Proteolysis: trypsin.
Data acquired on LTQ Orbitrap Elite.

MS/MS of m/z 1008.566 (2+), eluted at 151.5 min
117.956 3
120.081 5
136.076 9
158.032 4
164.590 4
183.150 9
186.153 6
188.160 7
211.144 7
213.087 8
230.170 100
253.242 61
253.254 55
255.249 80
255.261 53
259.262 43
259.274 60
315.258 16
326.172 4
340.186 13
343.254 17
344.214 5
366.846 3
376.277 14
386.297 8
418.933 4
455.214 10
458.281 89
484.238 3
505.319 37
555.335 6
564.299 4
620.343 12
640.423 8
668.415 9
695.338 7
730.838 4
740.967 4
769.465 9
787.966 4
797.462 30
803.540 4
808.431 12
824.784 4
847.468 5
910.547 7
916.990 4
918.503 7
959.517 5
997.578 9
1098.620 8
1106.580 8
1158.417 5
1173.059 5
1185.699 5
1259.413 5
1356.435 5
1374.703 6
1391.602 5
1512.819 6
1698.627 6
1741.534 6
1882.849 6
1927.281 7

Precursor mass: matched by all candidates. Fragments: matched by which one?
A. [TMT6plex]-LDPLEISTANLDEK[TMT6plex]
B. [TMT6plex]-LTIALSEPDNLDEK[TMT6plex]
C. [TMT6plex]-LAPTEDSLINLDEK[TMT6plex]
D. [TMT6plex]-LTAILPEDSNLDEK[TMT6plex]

Option: A; peptide: [TMT6plex]-LDPLEISTANLDEK[TMT6plex].

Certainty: 0.99
Assignments: 230.170: whole tag; 315.258: a_1; 326.172: internal DPL; 340.186: internal PLE; 343.254: b_1; 376.277: y_1; 455.214: internal DPLE; 458.281: b_2; 505.319: y_2; 555.335: b_3; 620.343: y_3; 640.423: a_4; 668.415: b_4; 769.465: a_5; 797.462: b_5; 847.468: y_5; 910.547: b_6; 918.503: y_6; 997.578: b_7; 1098.620: b_8; 1106.580: y_8